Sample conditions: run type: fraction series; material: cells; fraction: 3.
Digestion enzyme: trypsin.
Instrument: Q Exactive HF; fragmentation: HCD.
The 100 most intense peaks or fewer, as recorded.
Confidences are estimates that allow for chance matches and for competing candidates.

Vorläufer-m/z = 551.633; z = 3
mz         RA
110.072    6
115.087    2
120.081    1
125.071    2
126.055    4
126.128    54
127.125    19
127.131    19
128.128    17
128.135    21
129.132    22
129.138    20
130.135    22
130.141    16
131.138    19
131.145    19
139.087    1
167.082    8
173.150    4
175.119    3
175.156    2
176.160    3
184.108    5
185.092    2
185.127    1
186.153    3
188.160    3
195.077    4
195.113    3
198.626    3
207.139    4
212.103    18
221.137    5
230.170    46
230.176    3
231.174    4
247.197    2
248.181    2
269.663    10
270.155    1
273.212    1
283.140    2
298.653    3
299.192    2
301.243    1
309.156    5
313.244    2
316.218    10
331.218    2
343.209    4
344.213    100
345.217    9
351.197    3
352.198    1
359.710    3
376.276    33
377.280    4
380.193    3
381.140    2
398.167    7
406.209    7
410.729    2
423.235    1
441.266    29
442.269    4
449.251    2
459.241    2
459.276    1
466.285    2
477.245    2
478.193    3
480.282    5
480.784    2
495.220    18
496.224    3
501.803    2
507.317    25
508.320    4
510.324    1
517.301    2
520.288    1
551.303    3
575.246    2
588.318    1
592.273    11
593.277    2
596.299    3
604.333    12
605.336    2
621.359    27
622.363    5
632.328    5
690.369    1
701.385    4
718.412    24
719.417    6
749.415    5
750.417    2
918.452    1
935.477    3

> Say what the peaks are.
* 344.21 = b1
* 126.13 = reporter ion
* 230.17 = tag ion
* 376.28 = y1
* 441.27 = b2
* 621.36 = y3
* 507.32 = y2
* 718.41 = y4
* 130.14 = reporter ion
* 129.13 = reporter ion
* 128.14 = reporter ion
* 129.14 = reporter ion
* 127.13 = reporter ion
* 127.13 = reporter ion
* 131.14 = reporter ion
* 131.15 = reporter ion
* 212.10 = internal PN
* 495.22 = internal PPNAD
* 128.13 = reporter ion
* 130.14 = reporter ion
* 604.33 = y3-NH3
* 592.27 = internal PPPNAD
* 316.22 = a1
* 345.22 = b1 isotope
* 406.21 = internal PPPN
* 398.17 = internal PNAD
* 719.42 = y4 isotope
* 309.16 = internal PPN
* 749.42 = b5
* 622.36 = y3 isotope
* 184.11 = internal PN-CO
* 377.28 = y1 isotope
* 508.32 = y2 isotope
* 231.17 = tag ion isotope
* 701.39 = y4-NH3
* 442.27 = b2 isotope
* 380.19 = internal PPNA
* 359.71 = y4^2
* 935.48 = b7
* 195.11 = internal PP
* 351.20 = y4-NH3^2
* 496.22 = internal PPNAD isotope
* 593.28 = internal PPPNAD isotope
* 477.25 = internal PPPNA
* 283.14 = internal PNA
* 605.34 = y3-NH3 isotope
* 750.42 = b5 isotope
* 510.32 = a3
* 918.45 = b7-NH3

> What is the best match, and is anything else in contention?
  [+229.1629]-NPPPNADPNMK[+229.1629] [near certain]